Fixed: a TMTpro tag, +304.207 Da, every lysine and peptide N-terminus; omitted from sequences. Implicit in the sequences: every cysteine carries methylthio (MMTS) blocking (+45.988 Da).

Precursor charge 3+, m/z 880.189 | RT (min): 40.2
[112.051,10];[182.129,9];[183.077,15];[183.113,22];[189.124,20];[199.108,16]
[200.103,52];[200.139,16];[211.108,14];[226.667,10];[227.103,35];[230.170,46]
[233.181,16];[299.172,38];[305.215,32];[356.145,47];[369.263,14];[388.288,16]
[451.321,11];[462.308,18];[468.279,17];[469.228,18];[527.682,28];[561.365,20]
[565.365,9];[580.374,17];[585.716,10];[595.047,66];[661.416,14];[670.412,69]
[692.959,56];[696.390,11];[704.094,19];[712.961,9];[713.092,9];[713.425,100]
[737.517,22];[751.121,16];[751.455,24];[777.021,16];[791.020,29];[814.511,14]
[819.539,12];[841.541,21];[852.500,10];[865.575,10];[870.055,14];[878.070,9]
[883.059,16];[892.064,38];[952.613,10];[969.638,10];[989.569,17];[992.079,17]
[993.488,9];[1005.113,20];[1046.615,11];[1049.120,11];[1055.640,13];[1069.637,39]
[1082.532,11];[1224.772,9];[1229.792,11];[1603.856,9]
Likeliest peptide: KQSKPVTTPEEIAQVA (confidence 0.99)
Monoisotopic mass: 2637.5523 Da; Share of listed intensity explained: 31%; Bonds covered: 10 of 15; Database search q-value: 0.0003; Residues whose order the peaks leave open: P5-V6, P9-E10, I12-Q14, V15-A16
Peaks accounted for:
[112.051,10] (?);[182.129,9] (?);[183.077,15] (?);[183.113,22] (?);[189.124,20] (y(2));[199.108,16] (?)
[200.103,52] (?);[200.139,16] (?);[211.108,14] (?);[226.667,10] (?);[227.103,35] (?);[230.170,46] (?)
[233.181,16] (?);[299.172,38] (y(3)-H2O);[305.215,32] (cleaved tag);[356.145,47] (int PEE);[369.263,14] (b(1)++);[388.288,16] (?)
[451.321,11] (?);[462.308,18] (?);[468.279,17] (?);[469.228,18] (int PEEI);[527.682,28] (?);[561.365,20] (?)
[565.365,9] (?);[580.374,17] (?);[585.716,10] (?);[595.047,66] (?);[661.416,14] (?);[670.412,69] (?)
[692.959,56] (b(4)++);[696.390,11] (?);[704.094,19] (?);[712.961,9] (?);[713.092,9] (?);[713.425,100] (?)
[737.517,22] (b(1));[751.121,16] (?);[751.455,24] (?);[777.021,16] (?);[791.020,29] (b(6)++);[814.511,14] (?)
[819.539,12] (?);[841.541,21] (b(7)++);[852.500,10] (?);[865.575,10] (b(2));[870.055,14] (?);[878.070,9] (?)
[883.059,16] (b(8)-H2O++);[892.064,38] (b(8)++);[952.613,10] (b(3));[969.638,10] (?);[989.569,17] (?);[992.079,17] (?)
[993.488,9] (?);[1005.113,20] (b(10)++);[1046.615,11] (?);[1049.120,11] (?);[1055.640,13] (?);[1069.637,39] (b(11)++)
[1082.532,11] (?);[1224.772,9] (?);[1229.792,11] (?);[1603.856,9] (?)

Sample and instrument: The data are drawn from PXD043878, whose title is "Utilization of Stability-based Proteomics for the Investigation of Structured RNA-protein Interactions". The biological material was derived from Homo sapiens. The enzyme used for digestion was trypsin. Instrument: Orbitrap Exploris 480; fragmentation: HCD.